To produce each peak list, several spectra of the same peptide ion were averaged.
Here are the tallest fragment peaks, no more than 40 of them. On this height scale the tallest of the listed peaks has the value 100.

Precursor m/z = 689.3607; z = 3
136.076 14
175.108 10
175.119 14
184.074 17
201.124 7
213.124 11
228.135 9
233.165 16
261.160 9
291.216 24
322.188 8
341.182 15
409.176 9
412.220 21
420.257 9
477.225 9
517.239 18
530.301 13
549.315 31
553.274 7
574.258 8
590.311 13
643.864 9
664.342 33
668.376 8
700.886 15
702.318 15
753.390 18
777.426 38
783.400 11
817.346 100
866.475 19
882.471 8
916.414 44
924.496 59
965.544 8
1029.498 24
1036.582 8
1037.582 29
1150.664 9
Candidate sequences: {"[iTRAQ4plex]-DQEGQDVLLFIDNIFR": 0.99}
Elemental formula: C90[13C]3H144N23[15N]O29
Calculated mass: 2065.0602 Da
Bond coverage: 12 of 15
Residues the ladder does not order: D1-E3, N13-I14
What each peak is: 817.346 b6 | 924.496 y7 | 916.414 b7 | 777.426 y6 | 664.342 y5 | 549.315 y4 | 1037.582 y8 | 1029.498 b8 | 517.239 b3 | 233.165 internal LF-CO | 702.318 b5 | 175.119 y1 | 1150.664 y9 | 261.160 internal LF | 228.135 internal NI | 574.258 b4 | 322.188 y2

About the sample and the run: The specimen is from Plasmodium falciparum. The fragments were produced by HCD.